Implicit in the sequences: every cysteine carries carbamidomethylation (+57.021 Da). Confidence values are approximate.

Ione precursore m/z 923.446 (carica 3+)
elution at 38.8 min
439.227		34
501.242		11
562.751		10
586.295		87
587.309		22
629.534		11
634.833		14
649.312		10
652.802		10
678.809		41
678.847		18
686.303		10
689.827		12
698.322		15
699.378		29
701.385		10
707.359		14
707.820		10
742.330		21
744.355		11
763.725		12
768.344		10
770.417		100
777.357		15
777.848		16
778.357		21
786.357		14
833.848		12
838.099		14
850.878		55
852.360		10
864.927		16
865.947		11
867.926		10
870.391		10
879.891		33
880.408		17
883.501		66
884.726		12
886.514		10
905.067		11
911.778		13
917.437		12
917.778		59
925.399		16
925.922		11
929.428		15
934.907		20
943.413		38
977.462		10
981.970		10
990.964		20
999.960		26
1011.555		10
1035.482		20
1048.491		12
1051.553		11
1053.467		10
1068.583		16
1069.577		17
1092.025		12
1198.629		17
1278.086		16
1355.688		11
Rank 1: EEIFAQHGGATNTGSAEGQIALFTYR (0.90)
Modifications: none; Molecular formula: C121H182N34O41; Calculated monoisotopic mass: 2767.3202 Da; Matched intensity: 57%; From protein: Small ribosomal subunit protein uS15 (rpsO, A0A1G5B0E8); Residues: 9-34
Peaks accounted for:
439.227		34 "y3"
501.242		11 "n/a"
562.751		10 "b11-NH3++"
586.295		87 "y4"
587.309		22 "n/a"
629.534		11 "n/a"
634.833		14 "y11++"
649.312		10 "n/a"
652.802		10 "n/a"
678.809		41 "b13++"
678.847		18 "n/a"
686.303		10 "n/a"
689.827		12 "n/a"
698.322		15 "b14-H2O++"
699.378		29 "y5"
701.385		10 "n/a"
707.359		14 "n/a"
707.820		10 "n/a"
742.330		21 "b15-NH3++"
744.355		11 "n/a"
763.725		12 "n/a"
768.344		10 "n/a"
770.417		100 "y6"
777.357		15 "b16-H2O++"
777.848		16 "b16-NH3++"
778.357		21 "n/a"
786.357		14 "b16++"
833.848		12 "n/a"
838.099		14 "n/a"
850.878		55 "b17++"
852.360		10 "n/a"
864.927		16 "y16++"
865.947		11 "n/a"
867.926		10 "n/a"
870.391		10 "n/a"
879.891		33 "n/a"
880.408		17 "n/a"
883.501		66 "y7"
884.726		12 "n/a"
886.514		10 "n/a"
905.067		11 "n/a"
911.778		13 "n/a"
917.437		12 "p-H2O+++"
917.778		59 "n/a"
925.399		16 "n/a"
925.922		11 "n/a"
929.428		15 "n/a"
934.907		20 "b19-NH3++"
943.413		38 "b19++"
977.462		10 "n/a"
981.970		10 "n/a"
990.964		20 "n/a"
999.960		26 "b20++"
1011.555		10 "y8"
1035.482		20 "b21++"
1048.491		12 "n/a"
1051.553		11 "y9-NH3"
1053.467		10 "n/a"
1068.583		16 "y9"
1069.577		17 "y9 iso1"
1092.025		12 "b22++"
1198.629		17 "n/a"
1278.086		16 "n/a"
1355.688		11 "y12"

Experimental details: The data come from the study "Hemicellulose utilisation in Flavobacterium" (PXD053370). Species: Flavobacterium sp. F52. Whole-cell proteomics of Flavobacterium strains grown on xyloglucan versus glucose as sole carbon source to identify the machinery for xyloglucan utilisation. Triplicate cultures were compared by label-free quantification, revealing an induced polysaccharide utilisation locus (XyGUL). Sample conditions: material: whole cells; medium: minimal A medium with glucose. Protease: trypsin. MS/MS acquired on Orbitrap Fusion.